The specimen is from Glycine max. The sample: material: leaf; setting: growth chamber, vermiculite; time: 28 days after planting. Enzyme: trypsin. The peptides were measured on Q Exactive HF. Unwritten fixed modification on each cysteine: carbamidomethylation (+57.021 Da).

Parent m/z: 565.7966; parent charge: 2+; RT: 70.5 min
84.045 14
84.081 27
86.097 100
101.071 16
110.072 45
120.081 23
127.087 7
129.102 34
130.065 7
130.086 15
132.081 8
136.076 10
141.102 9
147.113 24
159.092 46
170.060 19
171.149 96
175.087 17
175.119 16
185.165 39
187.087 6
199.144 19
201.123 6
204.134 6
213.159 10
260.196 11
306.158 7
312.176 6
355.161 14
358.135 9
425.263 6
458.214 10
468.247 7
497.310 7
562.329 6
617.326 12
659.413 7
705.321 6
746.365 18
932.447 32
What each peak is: 86.097 [imm L/I]; 171.149 [a2]; 159.092 [imm W]; 129.102 [y1-H2O]; 932.447 [y7]; 84.081 [imm K-NH3]; 147.113 [y1]; 199.144 [b2]; 746.365 [y6]; 130.086 [y1-NH3]; 84.045 [imm E-H2O]; 617.326 [y5]; 260.196 [y2]; 458.214 [y7-NH3²⁺]; 358.135 [int ENN]
Possible sequences:
1) VVWENNELK (near certain)
Chemical formula: C51H79N13O16
Mass error: +1.7 ppm
Share of listed intensity explained: 60%
Cleavages seen: 5 of 8
Measured neutral mass: 1129.579 Da